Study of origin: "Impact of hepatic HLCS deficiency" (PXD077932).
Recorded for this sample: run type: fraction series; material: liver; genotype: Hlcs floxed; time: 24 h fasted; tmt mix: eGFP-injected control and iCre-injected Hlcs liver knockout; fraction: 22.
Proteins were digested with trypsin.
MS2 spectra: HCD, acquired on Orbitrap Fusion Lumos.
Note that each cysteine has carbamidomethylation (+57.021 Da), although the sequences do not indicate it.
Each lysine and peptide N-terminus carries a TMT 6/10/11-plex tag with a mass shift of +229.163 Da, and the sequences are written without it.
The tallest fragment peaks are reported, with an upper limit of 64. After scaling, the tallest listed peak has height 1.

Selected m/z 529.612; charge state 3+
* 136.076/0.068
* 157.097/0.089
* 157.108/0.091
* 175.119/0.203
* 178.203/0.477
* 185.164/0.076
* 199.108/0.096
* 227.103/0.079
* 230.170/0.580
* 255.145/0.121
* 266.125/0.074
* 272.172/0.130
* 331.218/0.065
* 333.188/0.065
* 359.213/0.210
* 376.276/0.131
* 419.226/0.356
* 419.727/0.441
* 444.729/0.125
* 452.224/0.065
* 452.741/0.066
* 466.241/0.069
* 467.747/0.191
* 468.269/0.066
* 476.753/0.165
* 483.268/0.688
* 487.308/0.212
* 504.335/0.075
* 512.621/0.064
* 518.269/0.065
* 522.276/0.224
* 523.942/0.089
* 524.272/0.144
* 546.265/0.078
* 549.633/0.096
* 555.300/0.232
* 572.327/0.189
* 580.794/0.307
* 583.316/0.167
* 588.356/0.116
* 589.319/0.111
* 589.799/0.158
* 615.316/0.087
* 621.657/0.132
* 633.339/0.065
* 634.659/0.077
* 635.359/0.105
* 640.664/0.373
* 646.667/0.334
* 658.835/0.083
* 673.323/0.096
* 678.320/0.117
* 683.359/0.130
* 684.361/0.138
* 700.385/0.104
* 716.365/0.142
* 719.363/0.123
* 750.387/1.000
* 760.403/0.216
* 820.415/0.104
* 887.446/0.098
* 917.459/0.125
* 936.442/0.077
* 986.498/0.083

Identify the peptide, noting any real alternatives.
{"EYLDHQSGRPR": "confident"}

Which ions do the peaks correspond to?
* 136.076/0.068 immonium Y
* 157.097/0.089 unassigned
* 157.108/0.091 y1-H2O
* 175.119/0.203 y1
* 178.203/0.477 unassigned
* 185.164/0.076 unassigned
* 199.108/0.096 unassigned
* 227.103/0.079 unassigned
* 230.170/0.580 whole tag
* 255.145/0.121 y2-NH3
* 266.125/0.074 unassigned
* 272.172/0.130 y2
* 331.218/0.065 a1
* 333.188/0.065 unassigned
* 359.213/0.210 b1
* 376.276/0.131 unassigned
* 419.226/0.356 y7 2+
* 419.727/0.441 unassigned
* 444.729/0.125 unassigned
* 452.224/0.065 unassigned
* 452.741/0.066 unassigned
* 466.241/0.069 unassigned
* 467.747/0.191 unassigned
* 468.269/0.066 y4-NH3
* 476.753/0.165 unassigned
* 483.268/0.688 unassigned
* 487.308/0.212 unassigned
* 504.335/0.075 unassigned
* 512.621/0.064 unassigned
* 518.269/0.065 unassigned
* 522.276/0.224 b2
* 523.942/0.089 precursor-NH3 3+
* 524.272/0.144 y9-H2O 2+
* 546.265/0.078 unassigned
* 549.633/0.096 unassigned
* 555.300/0.232 y5-NH3
* 572.327/0.189 y5
* 580.794/0.307 unassigned
* 583.316/0.167 unassigned
* 588.356/0.116 unassigned
* 589.319/0.111 unassigned
* 589.799/0.158 unassigned
* 615.316/0.087 unassigned
* 621.657/0.132 unassigned
* 633.339/0.065 unassigned
* 634.659/0.077 unassigned
* 635.359/0.105 b3
* 640.664/0.373 unassigned
* 646.667/0.334 unassigned
* 658.835/0.083 unassigned
* 673.323/0.096 unassigned
* 678.320/0.117 unassigned
* 683.359/0.130 y6-NH3
* 684.361/0.138 unassigned
* 700.385/0.104 y6
* 716.365/0.142 unassigned
* 719.363/0.123 unassigned
* 750.387/1.000 b4
* 760.403/0.216 unassigned
* 820.415/0.104 y7-NH3
* 887.446/0.098 b5
* 917.459/0.125 unassigned
* 936.442/0.077 unassigned
* 986.498/0.083 unassigned

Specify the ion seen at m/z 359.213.
m/z 359.213: b1, the first residue (E), charge 1+.

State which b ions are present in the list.
b1, b2, b3, b4 and b5.